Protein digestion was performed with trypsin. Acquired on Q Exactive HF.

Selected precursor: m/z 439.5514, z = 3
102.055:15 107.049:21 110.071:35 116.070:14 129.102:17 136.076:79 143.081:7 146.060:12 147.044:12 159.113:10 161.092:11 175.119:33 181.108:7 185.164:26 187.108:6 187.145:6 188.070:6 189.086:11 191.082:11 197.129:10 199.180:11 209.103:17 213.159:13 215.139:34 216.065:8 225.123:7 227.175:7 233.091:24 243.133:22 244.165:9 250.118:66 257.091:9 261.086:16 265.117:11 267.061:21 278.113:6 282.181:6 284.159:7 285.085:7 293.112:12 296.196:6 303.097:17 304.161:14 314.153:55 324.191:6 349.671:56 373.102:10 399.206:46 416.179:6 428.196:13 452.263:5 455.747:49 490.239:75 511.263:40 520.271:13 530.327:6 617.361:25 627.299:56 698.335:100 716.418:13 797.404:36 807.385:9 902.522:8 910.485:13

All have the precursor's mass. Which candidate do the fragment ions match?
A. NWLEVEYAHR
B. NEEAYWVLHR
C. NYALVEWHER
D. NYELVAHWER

D, peptide NYELVAHWER. Matched b and y ion counts: 1 for A, 1 for B, 6 for C and 13 for D.

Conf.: 99%
Identified fragments:
* 175.12 = y(1)+
* 304.16 = y(2)+
* 490.24 = y(3)+
* 627.30 = y(4)+
* 314.15 = y(4)++
* 698.34 = y(5)+
* 349.67 = y(5)++
* 797.40 = y(6)+
* 399.21 = y(6)++
* 910.49 = y(7)+
* 455.75 = y(7)++
* 520.27 = y(8)++
* 278.11 = b(2)+
* 511.26 = y(8)-H2O++
* 261.09 = b(2)-NH3+
* 250.12 = a(2)+
* 181.11 = AH-CO internal
* 185.16 = LV-CO internal
* 209.10 = AH internal
* 213.16 = LV internal
* 215.14 = EL-CO internal
* 225.12 = EL-H2O internal
* 243.13 = EL internal
* 265.12 = YE-CO internal
* 293.11 = YE internal
* 102.06 = imm(E)
* 110.07 = imm(H)
* 136.08 = imm(Y)